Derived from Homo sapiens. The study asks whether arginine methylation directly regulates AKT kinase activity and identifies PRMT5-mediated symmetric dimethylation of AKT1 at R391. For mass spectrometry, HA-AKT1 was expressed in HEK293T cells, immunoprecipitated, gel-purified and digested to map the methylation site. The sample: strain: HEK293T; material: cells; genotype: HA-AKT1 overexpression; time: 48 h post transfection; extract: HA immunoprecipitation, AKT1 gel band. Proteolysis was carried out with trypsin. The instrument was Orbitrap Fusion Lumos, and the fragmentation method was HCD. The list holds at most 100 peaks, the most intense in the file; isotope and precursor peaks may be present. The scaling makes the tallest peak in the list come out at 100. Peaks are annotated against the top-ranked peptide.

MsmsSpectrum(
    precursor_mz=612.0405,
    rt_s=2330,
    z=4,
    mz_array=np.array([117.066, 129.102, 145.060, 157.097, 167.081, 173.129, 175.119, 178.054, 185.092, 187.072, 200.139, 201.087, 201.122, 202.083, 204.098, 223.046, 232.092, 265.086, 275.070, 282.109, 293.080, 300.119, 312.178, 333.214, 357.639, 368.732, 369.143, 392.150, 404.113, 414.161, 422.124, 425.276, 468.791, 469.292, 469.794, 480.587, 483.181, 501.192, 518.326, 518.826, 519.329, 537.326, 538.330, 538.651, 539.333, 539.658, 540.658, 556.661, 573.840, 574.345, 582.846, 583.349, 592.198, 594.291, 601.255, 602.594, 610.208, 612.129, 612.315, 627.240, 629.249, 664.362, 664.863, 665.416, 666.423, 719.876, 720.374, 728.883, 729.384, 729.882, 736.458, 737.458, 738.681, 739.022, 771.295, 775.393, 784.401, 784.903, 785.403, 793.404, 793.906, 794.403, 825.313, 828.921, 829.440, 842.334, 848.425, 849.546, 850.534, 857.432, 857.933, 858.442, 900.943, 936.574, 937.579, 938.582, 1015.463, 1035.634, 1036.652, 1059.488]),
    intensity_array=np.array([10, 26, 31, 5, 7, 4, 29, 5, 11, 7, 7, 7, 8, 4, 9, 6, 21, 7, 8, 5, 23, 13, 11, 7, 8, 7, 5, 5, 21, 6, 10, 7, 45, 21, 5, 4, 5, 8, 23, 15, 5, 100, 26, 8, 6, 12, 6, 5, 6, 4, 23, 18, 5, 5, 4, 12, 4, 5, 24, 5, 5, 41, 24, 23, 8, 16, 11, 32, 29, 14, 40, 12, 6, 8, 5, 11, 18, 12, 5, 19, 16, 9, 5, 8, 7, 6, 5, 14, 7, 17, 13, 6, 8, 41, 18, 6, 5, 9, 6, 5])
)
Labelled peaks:
y1 +R	175.119
y2 +H	312.178
y4 +PK	537.326
y5 +K	665.416
y5²⁺	333.214
y6 +A	736.458
y6²⁺	368.732
y7 +L	849.546
y7²⁺	425.276
y8 +S	936.574
y8²⁺	468.791
y9 +V	1035.634
y9²⁺	518.326
y10²⁺ +E	582.846
y11²⁺ +M(+31.99)	664.362
y12²⁺ +E	728.883
y13²⁺ +E	793.404
y14²⁺ +A	828.921
y15²⁺ +G	857.432
y16²⁺ +S	900.943
y20³⁺	738.681
b2 +SG	145.060
b3 +S	232.092
y10-H2O²⁺	573.840
y12-H2O²⁺	719.876
y13-H2O²⁺	784.401
y15-H2O²⁺	848.425
b7-H2O	627.240
b9-H2O	771.295
b10-H2O	842.334
a2	117.066
a3	204.098
int(SP-CO)	157.097
int(SP-H2O)	167.081
int(SL-CO)	173.129
int(SP)	185.092
int(AK)	200.139
int(AE)	201.087
int(SL)	201.122
int(NS)	202.083
int(EM(+31.99)-CO)	265.086
int(EM(+31.99)-H2O)	275.070
int(PSD-H2O)	282.109
int(EM(+31.99))	293.080
int(PSD)	300.119
int(M(+31.99)EV)	392.150
int(EEM(+31.99)-H2O)	404.113
int(PSDN)	414.161
int(EEM(+31.99))	422.124
int(PSDNS)	501.192
y8²⁺ M+1	469.292
y8²⁺ M+2	469.794
y9²⁺ M+1	518.826
y9²⁺ M+2	519.329
y4 M+1	538.330
y4 M+2	539.333
y10-H2O²⁺ M+1	574.345
y10²⁺ M+1	583.349
y11²⁺ M+1	664.863
y5 M+1	666.423
y12-H2O²⁺ M+1	720.374
y12²⁺ M+1	729.384
y12²⁺ M+2	729.882
y6 M+1	737.458
y20³⁺ M+1	739.022
y13-H2O²⁺ M+1	784.903
y13-H2O²⁺ M+2	785.403
y13²⁺ M+1	793.906
y13²⁺ M+2	794.403
y15²⁺ M+1	857.933
y15²⁺ M+2	858.442
y8 M+1	937.579
y8 M+2	938.582
Shortlist:
1) SGSPSDNSGAEEM(+31.99)EVSLAKPKHR	fairly confident, 90%
PTMs: dioxidation on M13
Formula: C98H161N31O40S
Mass error: +3.7 ppm
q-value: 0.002
Observed mass: 2444.133 Da
Residues whose order the peaks leave open: S1-G2, P4-N7, P20-K21